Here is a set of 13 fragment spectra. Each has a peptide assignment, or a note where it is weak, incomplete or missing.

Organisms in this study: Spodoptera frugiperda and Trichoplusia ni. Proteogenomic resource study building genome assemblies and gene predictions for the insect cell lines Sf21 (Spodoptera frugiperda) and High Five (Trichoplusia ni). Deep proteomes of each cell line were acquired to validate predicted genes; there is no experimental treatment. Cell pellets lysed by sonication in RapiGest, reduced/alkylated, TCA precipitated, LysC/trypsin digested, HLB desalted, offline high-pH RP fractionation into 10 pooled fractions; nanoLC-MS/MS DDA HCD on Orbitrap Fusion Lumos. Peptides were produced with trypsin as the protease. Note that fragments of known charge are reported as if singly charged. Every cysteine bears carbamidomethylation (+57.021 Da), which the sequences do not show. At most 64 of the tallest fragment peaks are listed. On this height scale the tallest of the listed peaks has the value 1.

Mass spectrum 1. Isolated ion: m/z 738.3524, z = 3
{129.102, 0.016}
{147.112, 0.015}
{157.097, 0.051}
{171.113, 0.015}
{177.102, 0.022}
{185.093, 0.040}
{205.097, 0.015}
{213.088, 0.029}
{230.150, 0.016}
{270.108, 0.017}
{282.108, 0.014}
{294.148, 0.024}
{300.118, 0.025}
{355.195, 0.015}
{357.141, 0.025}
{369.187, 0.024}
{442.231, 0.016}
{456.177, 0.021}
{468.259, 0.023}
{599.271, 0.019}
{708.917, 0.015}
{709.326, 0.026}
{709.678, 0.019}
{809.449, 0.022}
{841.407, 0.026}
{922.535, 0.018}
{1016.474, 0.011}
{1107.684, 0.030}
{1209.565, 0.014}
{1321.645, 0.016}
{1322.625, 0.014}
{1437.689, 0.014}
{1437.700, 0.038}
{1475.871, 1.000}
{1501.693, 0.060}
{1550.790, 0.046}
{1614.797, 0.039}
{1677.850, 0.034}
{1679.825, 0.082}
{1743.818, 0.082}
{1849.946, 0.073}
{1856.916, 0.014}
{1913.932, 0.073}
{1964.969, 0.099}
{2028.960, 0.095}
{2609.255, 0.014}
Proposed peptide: SPDGLEISYIREFGPEEM(+15.99)K
Match confidence: very likely
Not ruled out: none
Modifications: oxidation on M18; Protein match: Fatty acid-binding protein, muscle (LOC113493519, A0A7E5VGA5); Taxon: Trichoplusia ni
Assigned peaks: y1-H2O+ at 129.102; y1+ at 147.112; a2+ at 157.097; b2+ at 185.093; y2-CH4SO+ at 230.150; int. PDG at 270.108; b3-H2O+ at 282.108; y2+ at 294.148; b3+ at 300.118; b4+ at 357.141; b6+ at 599.271; y12-CH4SO+ at 1437.700; y12+ at 1501.693; y13-CH4SO+ at 1550.790; y13+ at 1614.797; y14-CH4SO+ at 1679.825; y14+ at 1743.818; y16-CH4SO+ at 1849.946; y15+ at 1856.916; y16+ at 1913.932; y17-CH4SO+ at 1964.969; y17+ at 2028.960

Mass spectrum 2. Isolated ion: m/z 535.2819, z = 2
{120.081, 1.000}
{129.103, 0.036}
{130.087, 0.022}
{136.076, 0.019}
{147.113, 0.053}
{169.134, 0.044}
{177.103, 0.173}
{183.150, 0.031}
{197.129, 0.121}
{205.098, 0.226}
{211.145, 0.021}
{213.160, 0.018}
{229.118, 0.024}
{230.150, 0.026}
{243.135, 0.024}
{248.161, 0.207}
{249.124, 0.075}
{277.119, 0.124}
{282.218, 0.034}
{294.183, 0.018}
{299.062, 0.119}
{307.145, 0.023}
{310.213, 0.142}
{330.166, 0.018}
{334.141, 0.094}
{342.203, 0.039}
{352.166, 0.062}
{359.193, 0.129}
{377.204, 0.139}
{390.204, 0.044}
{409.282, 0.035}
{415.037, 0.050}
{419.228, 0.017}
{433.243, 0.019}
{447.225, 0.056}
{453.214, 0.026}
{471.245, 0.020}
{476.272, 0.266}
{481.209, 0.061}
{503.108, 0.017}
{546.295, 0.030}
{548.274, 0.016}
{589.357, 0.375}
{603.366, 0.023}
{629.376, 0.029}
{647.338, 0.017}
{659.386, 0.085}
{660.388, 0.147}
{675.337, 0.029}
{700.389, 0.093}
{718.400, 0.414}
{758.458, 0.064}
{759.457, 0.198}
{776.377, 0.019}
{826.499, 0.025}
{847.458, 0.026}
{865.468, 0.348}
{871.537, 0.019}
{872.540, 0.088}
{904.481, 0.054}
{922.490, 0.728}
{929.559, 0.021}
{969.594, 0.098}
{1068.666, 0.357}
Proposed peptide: FGFEIVETK
Match confidence: near certain
Not ruled out: none
Modifications: none
Assigned peaks: imm(F) at 120.081; y1-H2O+ at 129.103; y1-NH3+ at 130.087; y1+ at 147.113; a2+ at 177.103; b2+ at 205.098; int. IV at 213.160; int. VE at 229.118; y2-H2O+ at 230.150; int. EI at 243.135; y2+ at 248.161; int. FE-CO at 249.124; int. FE at 277.119; int. VET at 330.166; int. GFE at 334.141; int. EIV at 342.203; b3+ at 352.166; y3-H2O+ at 359.193; y3+ at 377.204; int. FEI at 390.204; int. GFEI at 447.225; a4+ at 453.214; int. EIVE at 471.245; y4+ at 476.272; b4+ at 481.209; y5+ at 589.357; y6-H2O+ at 700.389; y6+ at 718.400; y7-H2O+ at 847.458; y7+ at 865.468; y8-H2O+ at 904.481; y8+ at 922.490

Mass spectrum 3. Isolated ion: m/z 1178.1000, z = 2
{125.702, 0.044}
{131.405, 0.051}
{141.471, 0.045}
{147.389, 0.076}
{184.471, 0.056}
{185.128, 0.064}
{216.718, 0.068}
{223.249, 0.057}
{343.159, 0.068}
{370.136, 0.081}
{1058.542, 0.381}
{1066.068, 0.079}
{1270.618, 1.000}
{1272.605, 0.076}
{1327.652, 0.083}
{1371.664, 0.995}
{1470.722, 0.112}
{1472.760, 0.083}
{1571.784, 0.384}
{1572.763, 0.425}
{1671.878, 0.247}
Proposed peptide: LALNDSAVTVTPDSSPALGQGWR
Match confidence: very likely
Not ruled out: none
Modifications: none; Protein match: Translation factor GUF1 homolog, mitochondrial (LOC113492169, A0A7E5VAK0); Taxon: Trichoplusia ni
Assigned peaks: b2+ at 185.128; int. LND at 343.159; y10+ at 1058.542; y12+ at 1270.618; y13+ at 1371.664; y14+ at 1470.722; y15+ at 1571.784

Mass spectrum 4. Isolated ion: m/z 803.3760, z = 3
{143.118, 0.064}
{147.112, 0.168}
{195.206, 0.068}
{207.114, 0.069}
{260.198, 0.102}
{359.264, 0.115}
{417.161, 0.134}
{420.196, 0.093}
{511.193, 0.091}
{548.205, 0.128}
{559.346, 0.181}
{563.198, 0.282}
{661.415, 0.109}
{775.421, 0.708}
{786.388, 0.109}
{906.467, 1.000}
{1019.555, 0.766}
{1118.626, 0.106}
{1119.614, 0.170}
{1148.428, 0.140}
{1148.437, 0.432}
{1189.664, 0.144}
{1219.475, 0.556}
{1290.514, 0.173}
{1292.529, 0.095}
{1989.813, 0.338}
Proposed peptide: LECCPTSDGAGAAVLMSEEAVIK
Match confidence: near certain
Not ruled out: none
Modifications: only the fixed ones; Protein match: Sterol carrier protein 2 (LOC113497353, A0A7E5VWG5); Taxon: Trichoplusia ni
Assigned peaks: y1+ at 147.112; y2+ at 260.198; y3+ at 359.264; int. SEEA at 417.161; y5+ at 559.346; b4+ at 563.198; y7+ at 775.421; y8+ at 906.467; y9+ at 1019.555; y10+ at 1118.626; b11+ at 1148.437; y11+ at 1189.664; b12+ at 1219.475; b13+ at 1290.514

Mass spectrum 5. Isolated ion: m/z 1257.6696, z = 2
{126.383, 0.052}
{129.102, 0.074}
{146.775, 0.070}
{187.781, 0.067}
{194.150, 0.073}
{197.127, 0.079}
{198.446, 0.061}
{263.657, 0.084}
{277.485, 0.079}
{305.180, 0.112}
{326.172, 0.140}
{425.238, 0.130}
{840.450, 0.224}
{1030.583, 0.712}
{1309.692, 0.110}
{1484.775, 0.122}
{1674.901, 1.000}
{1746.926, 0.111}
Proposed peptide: TDKPVEVAPGVIYDPDTSVLISAK
Match confidence: toss-up
Not ruled out: none
Assigned peaks: y1-H2O+ at 129.102; y3+ at 305.180; int. PVE at 326.172; int. PVEV at 425.238; b8+ at 840.450; y10+ at 1030.583; b14+ at 1484.775; y16+ at 1674.901

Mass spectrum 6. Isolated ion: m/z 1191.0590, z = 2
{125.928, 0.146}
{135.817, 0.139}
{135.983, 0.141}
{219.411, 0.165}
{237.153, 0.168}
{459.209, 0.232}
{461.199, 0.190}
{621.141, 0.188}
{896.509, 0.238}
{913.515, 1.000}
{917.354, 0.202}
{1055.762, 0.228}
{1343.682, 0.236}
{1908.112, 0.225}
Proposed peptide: SSSQALFDSDSDDLPLNQISNK
Match confidence: toss-up
Not ruled out: none
Assigned peaks: b5+ at 461.199; y8+ at 913.515; y12+ at 1343.682

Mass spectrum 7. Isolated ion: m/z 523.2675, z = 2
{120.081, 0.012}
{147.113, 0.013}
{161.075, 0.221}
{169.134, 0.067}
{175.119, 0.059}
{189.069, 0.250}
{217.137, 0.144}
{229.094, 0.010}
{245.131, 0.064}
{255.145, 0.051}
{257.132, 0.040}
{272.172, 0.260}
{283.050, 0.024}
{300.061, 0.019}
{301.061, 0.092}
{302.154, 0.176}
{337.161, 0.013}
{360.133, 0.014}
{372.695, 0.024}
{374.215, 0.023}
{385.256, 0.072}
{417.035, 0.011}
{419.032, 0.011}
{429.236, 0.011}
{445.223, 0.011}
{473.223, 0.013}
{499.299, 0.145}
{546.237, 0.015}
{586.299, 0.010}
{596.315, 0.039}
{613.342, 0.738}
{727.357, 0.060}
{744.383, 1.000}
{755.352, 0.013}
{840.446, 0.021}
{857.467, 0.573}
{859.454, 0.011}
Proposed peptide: GMLMNNLPR
Match confidence: near certain
Not ruled out: none
Modifications: none; Protein match: 2-hydroxyacyl-CoA lyase (LOC113492403, A0A7E5VBS4); Taxon: Trichoplusia ni
Assigned peaks: a2+ at 161.075; y1+ at 175.119; b2+ at 189.069; int. ML-CO at 217.137; int. NN at 229.094; int. ML at 245.131; y2-NH3+ at 255.145; y2+ at 272.172; b3+ at 302.154; int. MNN at 360.133; y6++ at 372.695; y3+ at 385.256; y7++ at 429.236; y4+ at 499.299; y5-NH3+ at 596.315; y5+ at 613.342; y6-NH3+ at 727.357; y6+ at 744.383; y7-NH3+ at 840.446; y7+ at 857.467

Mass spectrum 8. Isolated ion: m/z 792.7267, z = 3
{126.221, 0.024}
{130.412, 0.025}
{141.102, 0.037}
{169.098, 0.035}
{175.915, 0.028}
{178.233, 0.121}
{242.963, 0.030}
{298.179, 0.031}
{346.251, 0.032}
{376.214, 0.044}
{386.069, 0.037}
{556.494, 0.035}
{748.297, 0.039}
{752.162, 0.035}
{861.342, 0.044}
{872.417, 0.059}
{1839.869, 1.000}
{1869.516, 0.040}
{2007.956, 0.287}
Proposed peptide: LSPAPAPPCEYVDVEPRPPER
Match confidence: toss-up
Not ruled out: none
Assigned peaks: int. PA-CO at 141.102; int. PA at 169.098; b3+ at 298.179; y6++ at 376.214; y15+ at 1839.869; y17+ at 2007.956

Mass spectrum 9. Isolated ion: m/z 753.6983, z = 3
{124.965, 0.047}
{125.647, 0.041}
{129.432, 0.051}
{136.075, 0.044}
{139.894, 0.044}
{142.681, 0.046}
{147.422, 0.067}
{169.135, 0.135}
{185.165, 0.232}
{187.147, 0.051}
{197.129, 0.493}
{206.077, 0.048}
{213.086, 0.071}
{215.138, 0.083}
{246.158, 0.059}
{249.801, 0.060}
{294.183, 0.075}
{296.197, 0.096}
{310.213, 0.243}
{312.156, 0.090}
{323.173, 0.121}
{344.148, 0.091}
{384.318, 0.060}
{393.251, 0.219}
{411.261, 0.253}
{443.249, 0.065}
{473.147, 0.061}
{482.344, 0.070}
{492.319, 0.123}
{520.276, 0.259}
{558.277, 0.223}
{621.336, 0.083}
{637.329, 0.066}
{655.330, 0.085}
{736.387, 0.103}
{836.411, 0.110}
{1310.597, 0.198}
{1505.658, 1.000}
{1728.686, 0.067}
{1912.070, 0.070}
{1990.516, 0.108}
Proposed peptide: VIADDPPQLPDTNDFTPEFK
Match confidence: very likely
Not ruled out: none
Modifications: none; Protein match: mitogen-activated protein kinase kinase (LOC113494585, A0A7E5VKE0); Taxon: Trichoplusia ni
Assigned peaks: a2+ at 185.165; y2+ at 294.183; y4+ at 520.276; y5+ at 621.336; b8+ at 836.411; y11+ at 1310.597

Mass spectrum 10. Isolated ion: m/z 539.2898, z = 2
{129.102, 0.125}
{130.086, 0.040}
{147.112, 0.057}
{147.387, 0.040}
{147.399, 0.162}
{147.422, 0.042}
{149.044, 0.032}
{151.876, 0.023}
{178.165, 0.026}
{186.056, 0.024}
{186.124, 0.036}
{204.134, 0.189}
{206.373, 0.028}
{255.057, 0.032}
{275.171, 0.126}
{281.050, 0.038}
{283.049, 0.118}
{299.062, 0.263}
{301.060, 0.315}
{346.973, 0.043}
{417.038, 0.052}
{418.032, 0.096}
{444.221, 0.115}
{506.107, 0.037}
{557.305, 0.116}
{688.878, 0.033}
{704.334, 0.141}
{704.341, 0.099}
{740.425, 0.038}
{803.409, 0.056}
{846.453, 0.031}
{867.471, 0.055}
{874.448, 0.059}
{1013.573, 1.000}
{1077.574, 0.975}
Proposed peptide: RATDIM(+15.99)VAGK
Match confidence: near certain
Not ruled out: none
Modifications: oxidation on M6
Assigned peaks: y1-H2O+ at 129.102; y1-NH3+ at 130.086; y1+ at 147.112; y2-H2O+ at 186.124; y2+ at 204.134; y3+ at 275.171; b4+ at 444.221; b5+ at 557.305; b6+ at 704.341; b7+ at 803.409; a8+ at 846.453; b9-CH4SO+ at 867.471; b8+ at 874.448; prec+ at 1077.574

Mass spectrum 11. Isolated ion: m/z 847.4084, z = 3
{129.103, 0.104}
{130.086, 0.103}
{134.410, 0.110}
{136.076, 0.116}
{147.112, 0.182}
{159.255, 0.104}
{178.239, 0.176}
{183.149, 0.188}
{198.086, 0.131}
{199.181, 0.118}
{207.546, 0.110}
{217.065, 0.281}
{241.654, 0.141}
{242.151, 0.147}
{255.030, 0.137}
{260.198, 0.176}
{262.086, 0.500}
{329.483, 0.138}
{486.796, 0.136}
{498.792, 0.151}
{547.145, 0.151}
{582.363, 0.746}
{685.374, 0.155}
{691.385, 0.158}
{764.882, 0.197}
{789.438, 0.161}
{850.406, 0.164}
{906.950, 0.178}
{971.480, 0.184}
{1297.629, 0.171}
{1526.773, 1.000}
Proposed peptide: M(+15.99)NPLQGELDPNSSDHVVAMTQLK
Match confidence: toss-up
Not ruled out: none
Assigned peaks: y1-H2O+ at 129.103; y1-NH3+ at 130.086; y1+ at 147.112; b2-CH4SO+ at 198.086; y2+ at 260.198; b2+ at 262.086; y6+ at 691.385; y14+ at 1526.773

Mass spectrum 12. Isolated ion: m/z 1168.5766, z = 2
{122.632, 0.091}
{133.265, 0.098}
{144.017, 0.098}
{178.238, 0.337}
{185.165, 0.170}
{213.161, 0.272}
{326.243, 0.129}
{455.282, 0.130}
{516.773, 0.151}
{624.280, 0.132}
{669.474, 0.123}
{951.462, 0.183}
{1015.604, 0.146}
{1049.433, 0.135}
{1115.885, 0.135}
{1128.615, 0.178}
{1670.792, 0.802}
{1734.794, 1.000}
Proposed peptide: LVLEFPSNEDQIVEVTSNM(+15.99)R
Match confidence: very likely
Not ruled out: none
Modifications: oxidation on M19; Protein match: protein kinase C (LOC113491871, A0A7E5V9B5); Taxon: Trichoplusia ni
Assigned peaks: a2+ at 185.165; b2+ at 213.161; b3+ at 326.243; b4+ at 455.282; y5+ at 624.280; y8+ at 951.462; y15-CH4SO+ at 1670.792; y15+ at 1734.794

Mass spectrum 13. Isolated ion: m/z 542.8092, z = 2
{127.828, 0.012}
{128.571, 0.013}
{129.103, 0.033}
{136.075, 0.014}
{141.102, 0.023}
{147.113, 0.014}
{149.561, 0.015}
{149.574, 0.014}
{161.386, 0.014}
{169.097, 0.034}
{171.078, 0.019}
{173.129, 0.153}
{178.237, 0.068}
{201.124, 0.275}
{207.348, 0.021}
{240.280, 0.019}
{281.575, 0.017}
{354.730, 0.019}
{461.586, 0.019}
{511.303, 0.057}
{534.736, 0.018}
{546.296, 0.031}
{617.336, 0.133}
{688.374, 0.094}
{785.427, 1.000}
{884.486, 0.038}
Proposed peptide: TVVPAAATAQR
Match confidence: near certain
Not ruled out: none
Modifications: none
Assigned peaks: int. PA-CO at 141.102; int. PA at 169.097; a2+ at 173.129; b2+ at 201.124; y5+ at 546.296; y6+ at 617.336; y7+ at 688.374; y8+ at 785.427; y9+ at 884.486